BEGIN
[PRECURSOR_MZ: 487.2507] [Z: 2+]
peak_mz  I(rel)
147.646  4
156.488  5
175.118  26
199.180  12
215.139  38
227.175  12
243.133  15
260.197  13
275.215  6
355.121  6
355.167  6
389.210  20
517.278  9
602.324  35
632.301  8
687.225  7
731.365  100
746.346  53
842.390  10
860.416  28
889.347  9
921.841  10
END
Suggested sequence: LEENVVDR
How sure: 0.99
Modifications: none
Formula: C40H68N12O16
Mass error: -0.8 ppm
Intensity explained: 63%
Backbone bonds with an ion: 5 of 7
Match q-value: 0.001
Protein: Mitotic interactor and substrate of PLK1 (MISP, Q8IVT2)
Protein's organism: Homo sapiens
Measured neutral mass: 972.487 Da
Specificity: one end was not made by the enzyme
Order not shown by the fragments: N4-V5, V6-D7
Fragment matches: y6 731.365; a2 215.139; y5 602.324; y7 860.416; y1 175.118; y3 389.210; b2 243.133; y7-H2O 842.390

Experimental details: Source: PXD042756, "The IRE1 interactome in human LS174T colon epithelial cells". Taxonomy: Homo sapiens. Recorded for this sample: strain: LS174T; material: colon epithelial cell line. The proteins were cleaved with trypsin. Instrument = Q Exactive. Fragment peaks have been charge-reduced to 1+ wherever their charge could be determined.